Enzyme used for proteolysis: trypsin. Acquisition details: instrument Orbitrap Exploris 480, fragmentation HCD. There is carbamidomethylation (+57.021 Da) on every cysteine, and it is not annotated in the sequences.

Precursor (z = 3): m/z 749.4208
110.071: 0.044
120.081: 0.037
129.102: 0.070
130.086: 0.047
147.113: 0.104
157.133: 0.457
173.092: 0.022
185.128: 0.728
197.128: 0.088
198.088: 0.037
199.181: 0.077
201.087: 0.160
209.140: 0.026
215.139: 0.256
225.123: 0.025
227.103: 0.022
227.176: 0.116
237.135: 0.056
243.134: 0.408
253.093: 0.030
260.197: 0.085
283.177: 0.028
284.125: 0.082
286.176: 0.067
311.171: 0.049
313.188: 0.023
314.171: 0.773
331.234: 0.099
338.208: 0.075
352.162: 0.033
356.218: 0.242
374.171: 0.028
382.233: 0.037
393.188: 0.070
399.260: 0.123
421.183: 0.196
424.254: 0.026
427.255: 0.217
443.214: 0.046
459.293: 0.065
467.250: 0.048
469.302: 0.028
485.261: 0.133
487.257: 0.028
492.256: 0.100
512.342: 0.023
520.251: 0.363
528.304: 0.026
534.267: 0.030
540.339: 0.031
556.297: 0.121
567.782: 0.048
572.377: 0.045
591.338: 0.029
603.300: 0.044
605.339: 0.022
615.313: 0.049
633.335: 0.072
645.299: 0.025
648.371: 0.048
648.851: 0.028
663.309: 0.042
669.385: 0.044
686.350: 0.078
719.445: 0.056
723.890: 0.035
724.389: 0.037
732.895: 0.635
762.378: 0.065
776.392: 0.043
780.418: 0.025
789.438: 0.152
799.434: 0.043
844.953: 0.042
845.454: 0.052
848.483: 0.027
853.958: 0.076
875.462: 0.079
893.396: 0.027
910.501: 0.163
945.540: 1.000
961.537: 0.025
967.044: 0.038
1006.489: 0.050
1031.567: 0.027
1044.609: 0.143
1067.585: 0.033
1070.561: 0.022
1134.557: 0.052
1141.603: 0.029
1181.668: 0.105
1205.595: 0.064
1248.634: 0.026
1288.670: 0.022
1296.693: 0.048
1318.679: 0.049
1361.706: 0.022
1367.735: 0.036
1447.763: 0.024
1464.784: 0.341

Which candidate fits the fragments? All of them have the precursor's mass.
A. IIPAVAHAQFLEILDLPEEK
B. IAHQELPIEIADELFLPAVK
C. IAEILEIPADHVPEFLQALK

Answer C: IAEILEIPADHVPEFLQALK. Matched b and y ions by option: 2 for A, 4 for B and 26 for C.

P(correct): 99%
Ions assigned:
- y1, 147.11
- y2, 260.20
- y3, 331.23
- y4, 459.29
- y5, 572.38
- y6, 719.45
- y7, 848.48
- y8, 945.54
- y9, 1044.61
- y10, 1181.67
- y10++, 591.34
- y11, 1296.69
- y11++, 648.85
- y12, 1367.74
- y13, 1464.78
- y13++, 732.90
- y14++, 789.44
- y15++, 853.96
- y16++, 910.50
- y17++, 967.04
- y18++, 1031.57
- b2, 185.13
- b3, 314.17
- b4, 427.26
- b5, 540.34
- b6, 669.39
- y1-H2O, 129.10
- y1-NH3, 130.09
- y13-NH3, 1447.76
- y13-H2O++, 723.89
- y13-NH3++, 724.39
- y15-H2O++, 844.95
- y15-NH3++, 845.45
- a2, 157.13
- a3, 286.18
- a4, 399.26
- a5, 512.34
- internal-AE-CO, 173.09
- internal-VP, 197.13
- internal-IL-CO, 199.18
- internal-AE, 201.09
- internal-HV-CO, 209.14
- internal-EI-CO, 215.14
- internal-EI-H2O, 225.12
- internal-PE, 227.10
- internal-IL, 227.18
- internal-HV, 237.14
- internal-EI, 243.13
- internal-DH, 253.09
- internal-PAD, 284.13
- internal-LQA, 313.19
- internal-EIL-H2O, 338.21
- internal-DHV, 352.16
- internal-EIL, 356.22
- internal-PEF, 374.17
- internal-PADH, 421.18
- internal-ILEI, 469.30
- internal-EILE, 485.26
- internal-PEFL, 487.26
- internal-PADHV, 520.25
- internal-PEFLQ, 615.31
- internal-PEFLQA, 686.35
- Imm-H, 110.07
- Imm-F, 120.08